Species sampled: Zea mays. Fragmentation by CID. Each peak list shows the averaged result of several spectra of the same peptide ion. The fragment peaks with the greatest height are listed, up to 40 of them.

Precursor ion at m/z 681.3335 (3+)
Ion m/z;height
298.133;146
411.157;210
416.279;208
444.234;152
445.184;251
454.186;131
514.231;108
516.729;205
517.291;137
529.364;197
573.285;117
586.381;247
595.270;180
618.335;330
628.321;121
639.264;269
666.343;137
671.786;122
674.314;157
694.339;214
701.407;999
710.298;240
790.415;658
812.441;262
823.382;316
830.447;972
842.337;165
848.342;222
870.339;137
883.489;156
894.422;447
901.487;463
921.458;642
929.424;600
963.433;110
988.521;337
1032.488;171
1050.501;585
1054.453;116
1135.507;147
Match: AIDSAHVEAC[+57.0215]SAEN[+0.9840]GIGLVK (0.99)
Share of listed intensity explained: 53%
Cleavages seen: 12 of 19
Fragment ions:
416.279  y4
529.364  y5
586.381  y6
701.407  y7
830.447  y8
901.487  y9
988.521  y10
929.424  y18++
595.270  b6
694.339  b7
823.382  b8
894.422  b9
1054.453  b10
812.441  y8-H2O
883.489  y9-H2O
666.343  a7
411.157  DSAH internal